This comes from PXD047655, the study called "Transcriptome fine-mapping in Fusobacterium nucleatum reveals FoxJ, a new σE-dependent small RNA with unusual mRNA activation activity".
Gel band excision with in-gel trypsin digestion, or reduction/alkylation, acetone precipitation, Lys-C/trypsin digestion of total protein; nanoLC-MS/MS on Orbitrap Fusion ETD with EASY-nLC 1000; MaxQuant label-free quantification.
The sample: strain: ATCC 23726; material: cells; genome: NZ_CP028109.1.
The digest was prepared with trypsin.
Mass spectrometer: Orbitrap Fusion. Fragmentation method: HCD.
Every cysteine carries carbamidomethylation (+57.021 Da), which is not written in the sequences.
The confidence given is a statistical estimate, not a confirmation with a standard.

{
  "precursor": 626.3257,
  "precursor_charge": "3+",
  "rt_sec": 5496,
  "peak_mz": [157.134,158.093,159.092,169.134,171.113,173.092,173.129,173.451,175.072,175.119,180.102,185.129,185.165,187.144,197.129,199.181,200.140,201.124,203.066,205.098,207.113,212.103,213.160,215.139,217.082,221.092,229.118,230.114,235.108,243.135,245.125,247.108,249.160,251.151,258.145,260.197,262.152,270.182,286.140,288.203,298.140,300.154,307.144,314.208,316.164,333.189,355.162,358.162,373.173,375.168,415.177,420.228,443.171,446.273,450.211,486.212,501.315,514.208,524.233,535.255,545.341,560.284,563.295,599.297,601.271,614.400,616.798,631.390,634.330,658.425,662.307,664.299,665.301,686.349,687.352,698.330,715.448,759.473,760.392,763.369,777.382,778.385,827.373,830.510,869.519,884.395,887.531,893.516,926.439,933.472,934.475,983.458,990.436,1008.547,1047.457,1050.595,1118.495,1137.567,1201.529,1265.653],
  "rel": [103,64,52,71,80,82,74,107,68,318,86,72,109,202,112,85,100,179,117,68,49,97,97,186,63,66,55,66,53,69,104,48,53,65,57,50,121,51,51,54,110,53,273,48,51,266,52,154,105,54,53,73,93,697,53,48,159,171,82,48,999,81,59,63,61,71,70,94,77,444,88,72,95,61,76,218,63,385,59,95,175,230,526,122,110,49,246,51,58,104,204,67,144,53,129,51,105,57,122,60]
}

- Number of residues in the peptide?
  Number of residues: 18.

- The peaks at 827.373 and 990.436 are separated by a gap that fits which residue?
  The residue matching the gap of 163.063 is tyrosine (Y), residue mass 163.063.

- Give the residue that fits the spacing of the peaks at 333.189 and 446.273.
  The spacing comes out at 113.084. That corresponds to leucine or isoleucine (L/I), residue mass 113.084.

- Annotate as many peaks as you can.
  175.119 (y1) | 262.152 (y2) | 333.189 (y3) | 446.273 (y4) | 545.341 (y5) | 658.425 (y6) | 759.473 (y7) | 830.510 (y8) | 887.531 (y9) | 1050.595 (y10) | 443.171 (b4) | 514.208 (b5) | 698.330 (b7) | 827.373 (b8) | 990.436 (b9) | 1047.457 (b10) | 524.233 (b10²⁺) | 1118.495 (b11) | 158.093 (y1-NH3) | 245.125 (y2-NH3) | 316.164 (y3-NH3) | 869.519 (y9-H2O) | 450.211 (b5-CH4SO) | 563.295 (b6-CH4SO) | 634.330 (b7-CH4SO) | 763.369 (b8-CH4SO) | 926.439 (b9-CH4SO) | 983.458 (b10-CH4SO) | 1201.529 (b12-H2O) | 601.271 (b12-H2O²⁺) | 415.177 (a4) | 486.212 (a5) | 157.134 (internal AL-CO) | 173.092 (internal AT) | 185.129 (internal AL) | 185.165 (internal LV-CO) | 187.144 (internal TL-CO) | 197.129 (internal TL-H2O) | 212.103 (internal GAT-H2O) | 213.160 (internal LV) | 215.139 (internal TL) | 221.092 (internal YG) | 230.114 (internal GAT) | 314.208 (internal TLV)

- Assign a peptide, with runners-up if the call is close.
  AM(ox)SHALAEYGATLVLASR 0.99
Probable co-eluting peptide: DSLGVLEDICK (2+, m/z 624.81): 203.066 (b2) | 307.144 (y2) | 373.173 (b4) | 420.228 (y3) | 535.255 (y4) | 664.299 (y5) | 777.382 (y6) | 933.472 (y8)